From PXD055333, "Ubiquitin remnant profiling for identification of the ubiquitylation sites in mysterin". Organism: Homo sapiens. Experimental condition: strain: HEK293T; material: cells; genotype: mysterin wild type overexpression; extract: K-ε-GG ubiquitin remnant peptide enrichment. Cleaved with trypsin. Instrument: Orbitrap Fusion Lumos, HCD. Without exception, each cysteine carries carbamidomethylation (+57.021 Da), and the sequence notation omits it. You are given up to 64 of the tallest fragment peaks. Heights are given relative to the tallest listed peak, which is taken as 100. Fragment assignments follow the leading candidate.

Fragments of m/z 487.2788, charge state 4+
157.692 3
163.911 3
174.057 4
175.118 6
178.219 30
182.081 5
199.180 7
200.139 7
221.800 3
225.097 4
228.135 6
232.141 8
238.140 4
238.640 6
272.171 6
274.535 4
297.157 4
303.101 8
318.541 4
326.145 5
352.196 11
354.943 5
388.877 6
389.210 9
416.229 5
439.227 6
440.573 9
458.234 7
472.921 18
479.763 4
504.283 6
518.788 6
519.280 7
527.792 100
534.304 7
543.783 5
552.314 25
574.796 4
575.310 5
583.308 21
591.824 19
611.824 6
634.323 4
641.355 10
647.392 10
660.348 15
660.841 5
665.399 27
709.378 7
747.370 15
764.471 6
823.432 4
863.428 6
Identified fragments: [(527.792, "y8++"), (665.399, "b6"), (552.314, "b5"), (583.308, "y9-NH3++"), (591.824, "y9++"), (352.196, "y8+++"), (647.392, "b6-H2O"), (641.355, "y10++"), (232.141, "y2"), (534.304, "b5-H2O"), (519.280, "y8-NH3++"), (458.234, "y4"), (200.139, "int. VQ-CO"), (518.788, "y8-H2O++"), (439.227, "b4"), (764.471, "b7"), (175.118, "y1"), (228.135, "int. VQ"), (326.145, "b3"), (225.097, "b2")]
Proposed peptide: SHTILLVQPTK[GG]RPEGR [99%]
Molecular formula: C84H144N28O25
Theoretical neutral mass: 1945.0857 Da
Mass error: +0.2 ppm
Intensity explained: 57%